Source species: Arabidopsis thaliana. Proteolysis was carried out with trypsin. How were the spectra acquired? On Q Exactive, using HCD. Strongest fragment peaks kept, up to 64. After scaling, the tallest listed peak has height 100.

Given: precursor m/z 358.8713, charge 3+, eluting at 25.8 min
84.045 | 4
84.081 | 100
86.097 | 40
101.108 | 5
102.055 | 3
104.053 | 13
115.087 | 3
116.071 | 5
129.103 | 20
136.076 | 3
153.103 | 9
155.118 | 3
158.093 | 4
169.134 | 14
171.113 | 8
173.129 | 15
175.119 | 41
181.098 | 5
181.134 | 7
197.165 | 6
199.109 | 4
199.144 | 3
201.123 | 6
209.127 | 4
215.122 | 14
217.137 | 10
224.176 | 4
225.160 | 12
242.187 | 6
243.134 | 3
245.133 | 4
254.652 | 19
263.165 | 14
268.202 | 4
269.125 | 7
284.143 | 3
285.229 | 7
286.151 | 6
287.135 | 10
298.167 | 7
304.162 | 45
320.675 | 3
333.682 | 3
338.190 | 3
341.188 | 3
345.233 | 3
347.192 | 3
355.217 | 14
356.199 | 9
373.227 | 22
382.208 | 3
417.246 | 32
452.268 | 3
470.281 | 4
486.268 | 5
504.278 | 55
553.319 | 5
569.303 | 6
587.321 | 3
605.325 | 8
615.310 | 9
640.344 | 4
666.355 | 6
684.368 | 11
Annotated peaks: {"y_1": 175.119, "y_2": 304.162, "y_3": 417.246, "y_3^2": 209.127, "y_4": 504.278, "y_5": 605.325, "b_2": 242.187, "b_3": 373.227, "b_4": 470.281, "y_1-NH3": 158.093, "y_2-H2O": 286.151, "y_2-NH3": 287.135, "y_4-H2O": 486.268, "y_5-H2O": 587.321, "y_6-H2O": 684.368, "b_2-H2O": 224.176, "b_2-NH3": 225.160, "b_3-H2O": 355.217, "b_3-NH3": 356.199, "b_4-H2O": 452.268, "b_5-H2O": 553.319, "b_6-H2O": 640.344, "b_6-H2O^2": 320.675, "a_1": 101.108, "a_3": 345.233, "internal-PT-CO": 171.113, "internal-SL-CO": 173.129, "internal-PT-H2O": 181.098, "internal-PT": 199.109, "internal-SL": 201.123, "internal-LM-CO": 217.137, "internal-LE": 243.134, "internal-LM": 245.133, "E-H2O immonium": 84.045, "K-NH3 immonium": 84.081, "L/I immonium": 86.097, "E immonium": 102.055, "M immonium": 104.053}
Matches:
- KLMPTSLER (0.99)
PTMs: none
Molecular formula: C46H83N13O14S
Error: +1.6 ppm
Explained intensity: 74%
Cleavages seen: 7 of 8
Residues whose order the peaks leave open: K1-L2